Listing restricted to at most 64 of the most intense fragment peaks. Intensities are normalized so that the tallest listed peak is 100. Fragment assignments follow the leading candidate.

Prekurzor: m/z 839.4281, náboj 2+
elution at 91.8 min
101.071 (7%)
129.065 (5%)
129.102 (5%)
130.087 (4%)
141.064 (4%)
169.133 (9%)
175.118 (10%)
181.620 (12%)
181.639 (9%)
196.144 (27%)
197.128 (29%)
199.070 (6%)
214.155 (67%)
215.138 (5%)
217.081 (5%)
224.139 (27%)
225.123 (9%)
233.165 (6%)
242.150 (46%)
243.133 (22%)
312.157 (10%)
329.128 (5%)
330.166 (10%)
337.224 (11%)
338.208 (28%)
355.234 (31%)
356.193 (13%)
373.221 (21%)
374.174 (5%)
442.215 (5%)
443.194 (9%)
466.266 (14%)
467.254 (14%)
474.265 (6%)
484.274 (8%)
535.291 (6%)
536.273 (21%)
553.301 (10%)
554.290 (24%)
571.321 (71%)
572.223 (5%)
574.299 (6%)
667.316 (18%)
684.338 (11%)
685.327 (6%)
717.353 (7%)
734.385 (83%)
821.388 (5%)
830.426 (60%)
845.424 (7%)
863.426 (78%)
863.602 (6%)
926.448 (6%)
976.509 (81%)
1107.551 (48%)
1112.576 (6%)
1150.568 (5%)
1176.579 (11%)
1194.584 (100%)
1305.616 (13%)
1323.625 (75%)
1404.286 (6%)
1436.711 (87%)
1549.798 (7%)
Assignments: y10 1194.584; y12 1436.711; y6 734.385; y8 976.509; y7 863.426; y11 1323.625; y5 571.321; a2 214.155; precursor-H2O++ 830.426; b2 242.150; b3 355.234; b3-NH3 338.208; b2-H2O 224.139; internal-LE 243.133; y3 373.221; b4-NH3 467.254; b4-H2O 466.266; y3-NH3 356.193; y10-H2O 1176.579; b6-H2O 684.338; b3-H2O 337.224; b5-H2O 553.301; internal-LES 330.166; y1 175.118; internal-LES-H2O 312.157; b2-NH3 225.123; b4 484.274; y6-NH3 717.353; a1 101.071; y13 1549.798; y7-H2O 845.424; internal-ES-H2O 199.070; b6-NH3 685.327; y4 474.265; internal-MIE 374.174; internal-ES 217.081; internal-LE-CO 215.138
Candidates, best first:
- QLLESMIEYPTPTR (near certain, 99%)
Modifications: none
Calculated mass: 1676.8444 Da
Precursor error: -1.6 ppm
Backbone bonds with an ion: 11 of 13
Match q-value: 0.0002
Measured neutral mass: 1676.842 Da
Cleavage: one end was not made by the enzyme

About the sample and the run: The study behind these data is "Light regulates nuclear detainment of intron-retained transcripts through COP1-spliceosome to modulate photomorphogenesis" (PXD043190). The sample under study is from Arabidopsis thaliana. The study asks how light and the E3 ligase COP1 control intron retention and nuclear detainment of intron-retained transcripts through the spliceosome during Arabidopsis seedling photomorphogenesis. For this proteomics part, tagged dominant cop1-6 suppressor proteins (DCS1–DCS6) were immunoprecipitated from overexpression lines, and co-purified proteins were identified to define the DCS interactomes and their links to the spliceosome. Sample conditions: genotype: DCS2 overexpression (YFP tag); treatment: immunoprecipitation bait DCS2 (YFP tag). Protease used: trypsin. How were the spectra acquired? On Orbitrap Fusion, using HCD.